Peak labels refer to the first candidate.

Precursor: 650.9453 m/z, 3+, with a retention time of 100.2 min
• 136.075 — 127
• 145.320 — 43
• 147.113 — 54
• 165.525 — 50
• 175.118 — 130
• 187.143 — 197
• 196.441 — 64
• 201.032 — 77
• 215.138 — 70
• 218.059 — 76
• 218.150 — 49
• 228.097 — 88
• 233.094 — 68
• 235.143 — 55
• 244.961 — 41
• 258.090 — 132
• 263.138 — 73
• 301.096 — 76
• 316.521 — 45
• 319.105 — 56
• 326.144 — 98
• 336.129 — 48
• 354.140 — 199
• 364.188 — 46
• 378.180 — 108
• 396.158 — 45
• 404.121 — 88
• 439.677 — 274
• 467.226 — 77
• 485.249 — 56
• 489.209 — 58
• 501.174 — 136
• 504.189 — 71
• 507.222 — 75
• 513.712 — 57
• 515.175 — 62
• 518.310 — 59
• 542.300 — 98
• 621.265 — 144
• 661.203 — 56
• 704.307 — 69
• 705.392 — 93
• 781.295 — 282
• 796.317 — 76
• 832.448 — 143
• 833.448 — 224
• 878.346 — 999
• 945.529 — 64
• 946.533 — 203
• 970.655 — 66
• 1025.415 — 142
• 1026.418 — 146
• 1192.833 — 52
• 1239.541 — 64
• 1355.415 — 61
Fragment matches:
ion	m/z
y7	878.346
y6	781.295
y7^2	439.677
internal-TL-CO	187.143
y8 M+1	1026.418
y5	621.265
y8	1025.415
internal-PC(cam)NE	501.174
internal-PC(cam)	258.090
Imm-Y	136.075
y3	378.180
internal-C(cam)NE	404.121
b3-H2O	301.096
b2	218.059
y4	507.222
internal-YV	263.138
internal-TL	215.138
internal-TM	233.094
y10	1239.541
y4-H2O	489.209
internal-PC(cam)NEC(cam)	661.203
b3	319.105
internal-YV-CO	235.143
y1	147.113
y2	218.150
internal-YVT	364.188
internal-TMY	396.158
Candidate: GC(cam)TMYVTLFPC(cam)NEC(cam)AK
Certainty: near certain, 99%
Mods: carbamidomethylation on C2, carbamidomethylation on C11 and carbamidomethylation on C14
Theoretical neutral mass: 1949.8144 Da
Precursor error: -0.2 ppm
Intensity explained: 60%
Cleavages seen: 11 of 15
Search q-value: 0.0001
Observed mass: 1949.814 Da
Stretches of unproven order: G1-C2, M4-V6, T7-L8

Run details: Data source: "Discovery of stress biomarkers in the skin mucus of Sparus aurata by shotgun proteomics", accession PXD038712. The biological source of the sample is Sparus aurata. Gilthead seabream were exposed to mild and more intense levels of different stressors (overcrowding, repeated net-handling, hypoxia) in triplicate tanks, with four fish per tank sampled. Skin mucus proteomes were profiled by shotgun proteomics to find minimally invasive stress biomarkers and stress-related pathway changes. Experimental condition: material: skin mucus; treatment: hypoxia. Proteolysis: trypsin. The peptides were measured on Q Exactive.